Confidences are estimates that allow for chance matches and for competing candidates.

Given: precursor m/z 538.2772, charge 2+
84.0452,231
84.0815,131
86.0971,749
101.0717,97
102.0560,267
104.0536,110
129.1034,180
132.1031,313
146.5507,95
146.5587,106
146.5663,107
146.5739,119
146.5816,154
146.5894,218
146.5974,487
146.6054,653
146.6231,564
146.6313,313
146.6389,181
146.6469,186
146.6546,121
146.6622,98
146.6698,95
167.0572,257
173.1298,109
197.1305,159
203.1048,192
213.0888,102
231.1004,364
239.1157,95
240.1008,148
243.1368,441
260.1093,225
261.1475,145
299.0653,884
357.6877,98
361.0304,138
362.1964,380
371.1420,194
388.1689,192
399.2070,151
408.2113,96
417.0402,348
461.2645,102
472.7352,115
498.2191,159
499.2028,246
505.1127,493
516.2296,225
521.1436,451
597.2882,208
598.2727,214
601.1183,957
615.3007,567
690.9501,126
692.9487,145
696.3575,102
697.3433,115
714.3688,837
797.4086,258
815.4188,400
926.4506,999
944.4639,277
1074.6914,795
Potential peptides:
1. QQMQVVTEL	confident
Mass error: +1.8 ppm; Explained intensity: 50%; From protein: Homeobox protein PKNOX1 (PKNOX1, P55347); Protein positions: 16-24; Protein's organism: Homo sapiens; Residues whose order the peaks leave open: Q1-M3
Matched peaks:
926.4506: b8-H2O
714.3688: b6
86.0971: imm L/I
615.3007: b5
243.1368: y2-H2O
815.4188: b7
362.1964: y3
231.1004: TE internal
132.1031: y1
944.4639: b8
102.0560: imm E
797.4086: b7-H2O
499.2028: b4-NH3
84.0452: imm E-H2O
516.2296: b4
260.1093: QM internal
598.2727: b5-NH3
597.2882: b5-H2O
371.1420: b3-NH3
203.1048: TE-CO internal
388.1689: b3
498.2191: b4-H2O
240.1008: b2-NH3
261.1475: y2
697.3433: b6-NH3
104.0536: imm M
696.3575: b6-H2O
461.2645: y4
213.0888: TE-H2O internal
101.0717: a1
239.1157: b2-H2O

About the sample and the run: In terms of species, the sample is from Homo sapiens. Conditions of this sample: run type: fraction series; strain: SK-N-MC expressing HLA-A*02:01; material: cells; health: Ewing sarcoma; treatment: untreated; extract: HLA class I peptides (bb7.2 immunoprecipitation); fraction: 10. A protease was not used on the sample before the peptides were measured. Instrument: Orbitrap Fusion.